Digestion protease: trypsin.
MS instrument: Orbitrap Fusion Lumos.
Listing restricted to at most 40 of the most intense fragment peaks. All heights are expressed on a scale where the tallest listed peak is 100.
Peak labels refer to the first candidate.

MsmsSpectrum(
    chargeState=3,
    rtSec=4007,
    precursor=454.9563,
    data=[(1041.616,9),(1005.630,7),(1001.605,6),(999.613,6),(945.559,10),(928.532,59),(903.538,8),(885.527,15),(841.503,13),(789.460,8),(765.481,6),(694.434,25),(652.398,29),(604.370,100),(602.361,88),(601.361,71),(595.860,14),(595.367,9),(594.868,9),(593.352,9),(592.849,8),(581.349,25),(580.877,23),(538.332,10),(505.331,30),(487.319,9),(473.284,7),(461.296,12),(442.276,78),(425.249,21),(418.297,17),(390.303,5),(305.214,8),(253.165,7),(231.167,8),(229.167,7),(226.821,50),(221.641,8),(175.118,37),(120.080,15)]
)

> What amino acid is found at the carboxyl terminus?
Arginine, written R.

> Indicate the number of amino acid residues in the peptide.
Length: 9 residues.

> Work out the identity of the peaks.
  175.118 y1
  442.276 y4
  221.641 y4 2+
  945.559 y8
  473.284 y8 2+
  418.297 b1
  505.331 b2
  652.398 b3
  765.481 b4
  461.296 b5 2+
  538.332 b7 2+
  594.868 b8 2+
  425.249 y4-NH3
  581.349 y5-NH3
  694.434 y6-NH3
  841.503 y7-NH3
  928.532 y8-NH3
  487.319 b2-H2O
  1001.605 b6-NH3
  390.303 a1
  120.080 imm F
  305.214 cleaved tag
  595.367 b8 2+ isotope

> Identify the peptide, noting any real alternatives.
[TMTpro]-LSFIRPGLR [almost certain, 99%]

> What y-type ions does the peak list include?
y1, y4 and y8.

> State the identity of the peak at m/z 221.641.
Assignment for m/z 221.641: y4 2+, i.e. the last 4 residues (PGLR), charge 2+.